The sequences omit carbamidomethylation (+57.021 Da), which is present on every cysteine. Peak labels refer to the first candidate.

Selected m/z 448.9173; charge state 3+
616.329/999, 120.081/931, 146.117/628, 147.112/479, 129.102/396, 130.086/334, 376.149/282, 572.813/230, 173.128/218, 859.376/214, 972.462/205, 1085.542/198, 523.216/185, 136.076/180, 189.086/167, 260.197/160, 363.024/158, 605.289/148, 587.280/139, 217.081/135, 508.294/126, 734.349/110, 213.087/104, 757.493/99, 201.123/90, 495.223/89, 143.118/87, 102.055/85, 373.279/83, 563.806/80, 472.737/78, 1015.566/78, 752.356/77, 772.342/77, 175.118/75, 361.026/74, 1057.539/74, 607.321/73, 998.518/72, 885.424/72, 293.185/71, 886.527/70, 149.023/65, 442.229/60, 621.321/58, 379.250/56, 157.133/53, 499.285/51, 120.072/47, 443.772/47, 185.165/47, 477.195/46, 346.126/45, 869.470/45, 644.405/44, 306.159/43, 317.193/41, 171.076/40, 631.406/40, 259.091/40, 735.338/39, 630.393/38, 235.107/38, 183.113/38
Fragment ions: 147.11 y(1) +K, 260.20 y(2) +L, 373.28 y(3) +I, 644.41 y(5) +RD, 757.49 y(6) +L, 379.25 y(6)^2+, 886.53 y(7) +E, 443.77 y(7)^2+, 508.29 y(8)^2+ +E, 572.81 y(9)^2+ +E, 616.33 y(10)^2+ +S, 201.12 b(2) +LS, 972.46 b(8), 1085.54 b(9) +I, 129.10 y(1)-H2O, 130.09 y(1)-NH3, 499.29 y(8)-H2O^2+, 563.81 y(9)-H2O^2+, 607.32 y(10)-H2O^2+, 183.11 b(2)-H2O, 173.13 a(2), 189.09 internal SE-CO, 217.08 internal SE, 259.09 internal EE, 346.13 internal SEE, 102.06 imm. E
Sequence: LSEEELRDILK
Reliability: 0.99
Elemental formula: C58H101N15O21
Explained intensity: 49%
Order taken from the database: R7-D8

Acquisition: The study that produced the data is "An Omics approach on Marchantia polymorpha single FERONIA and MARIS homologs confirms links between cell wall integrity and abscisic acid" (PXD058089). The origin of the sample is Marchantia polymorpha. The sample: run type: fraction series; material: thallus with rhizoids; pooled conditions: Tak-1, Tak-2, Mpfer-1, Mpmri-1; extract: strong cation exchange fractionation; fraction: SCX fraction 7. Protease for the digest: trypsin. Spectra from Q Exactive Plus, fragmentation method HCD.